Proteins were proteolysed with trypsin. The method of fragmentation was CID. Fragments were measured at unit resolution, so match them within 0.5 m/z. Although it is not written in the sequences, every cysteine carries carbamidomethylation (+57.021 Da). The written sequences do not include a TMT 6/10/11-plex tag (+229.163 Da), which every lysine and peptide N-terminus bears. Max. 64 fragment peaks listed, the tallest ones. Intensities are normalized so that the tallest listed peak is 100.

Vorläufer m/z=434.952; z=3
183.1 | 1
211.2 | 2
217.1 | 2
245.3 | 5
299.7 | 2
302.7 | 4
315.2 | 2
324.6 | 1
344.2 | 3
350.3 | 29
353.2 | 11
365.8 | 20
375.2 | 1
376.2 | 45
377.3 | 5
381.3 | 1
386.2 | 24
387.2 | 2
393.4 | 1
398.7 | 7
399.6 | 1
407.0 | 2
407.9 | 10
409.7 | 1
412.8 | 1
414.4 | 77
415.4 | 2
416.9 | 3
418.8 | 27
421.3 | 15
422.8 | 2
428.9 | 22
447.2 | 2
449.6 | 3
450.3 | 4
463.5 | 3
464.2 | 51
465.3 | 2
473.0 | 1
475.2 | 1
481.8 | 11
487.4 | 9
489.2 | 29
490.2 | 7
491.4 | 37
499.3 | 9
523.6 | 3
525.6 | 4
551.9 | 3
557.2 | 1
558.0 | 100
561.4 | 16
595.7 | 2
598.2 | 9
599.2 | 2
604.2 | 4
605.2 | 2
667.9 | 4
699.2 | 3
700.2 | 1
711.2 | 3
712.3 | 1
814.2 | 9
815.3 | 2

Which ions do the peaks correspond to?
376.2 y1 +K, 489.2 y2 +I, 245.3 y2^2, 604.2 y3 +D, 302.7 y3^2, 353.2 y4^2 +T, 499.3 b3 +GLV, 598.2 b4 +V, 299.7 b4^2, 699.2 b5 +T, 350.3 b5^2, 814.2 b6 +D, 407.9 b6^2, 464.2 b7^2 +I, 344.2 y4-H2O^2, 398.7 b6-H2O^2, 428.9 precursor-H2O^3, 377.3 y1 isotope, 490.2 y2 isotope, 599.2 b4 isotope, 605.2 y3 isotope, 700.2 b5 isotope, 815.3 b6 isotope

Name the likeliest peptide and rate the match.
GLVVTDIK
Conf.: near certain, 99%

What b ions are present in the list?
b3, b4, b5, b6 and b7.